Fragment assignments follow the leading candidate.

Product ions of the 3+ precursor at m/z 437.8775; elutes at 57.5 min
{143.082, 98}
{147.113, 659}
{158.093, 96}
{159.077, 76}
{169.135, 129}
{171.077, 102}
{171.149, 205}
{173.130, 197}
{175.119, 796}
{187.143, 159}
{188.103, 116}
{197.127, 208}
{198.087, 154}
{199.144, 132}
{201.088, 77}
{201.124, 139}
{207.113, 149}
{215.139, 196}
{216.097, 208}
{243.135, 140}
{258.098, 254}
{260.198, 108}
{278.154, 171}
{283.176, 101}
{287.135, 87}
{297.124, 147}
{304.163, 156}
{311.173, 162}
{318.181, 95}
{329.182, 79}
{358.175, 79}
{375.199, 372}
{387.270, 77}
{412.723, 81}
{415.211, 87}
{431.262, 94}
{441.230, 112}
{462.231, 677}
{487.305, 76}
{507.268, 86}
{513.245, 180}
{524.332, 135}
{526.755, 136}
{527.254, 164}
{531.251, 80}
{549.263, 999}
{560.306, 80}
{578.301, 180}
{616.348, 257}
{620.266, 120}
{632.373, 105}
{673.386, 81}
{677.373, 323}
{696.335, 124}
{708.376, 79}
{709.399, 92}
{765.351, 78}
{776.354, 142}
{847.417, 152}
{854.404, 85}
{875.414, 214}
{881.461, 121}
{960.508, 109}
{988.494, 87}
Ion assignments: y1-NH3 (158.093), y1 (175.119), y3^2 (188.103), b2-H2O (198.087), b2 (216.097), y2-NH3 (287.135), y2 (304.163), b3-H2O (311.173), b3 (329.182), y3-NH3 (358.175), y3 (375.199), y4 (462.231), y5-H2O (531.251), y5 (549.263), y6 (696.335), y7-H2O (765.351), y8 (854.404)
Leading candidate: NTIEASFSSAER
Reliability: confident, 99%
Mods: none | Calculated monoisotopic mass: 1310.6103 Da | Mass error: +0.3 ppm | Intensity explained: 39% | Bonds covered: 9 of 11 | Precursor neutral mass: 1310.611 Da

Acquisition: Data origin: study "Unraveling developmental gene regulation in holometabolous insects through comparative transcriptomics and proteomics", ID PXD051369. Sample from Bombyx mori. Sample conditions: material: whole animal; time: egg, freshly laid (white); stage: egg. Digestion: trypsin. The mass spectrometer used was Orbitrap Exploris 480, with HCD as the fragmentation method.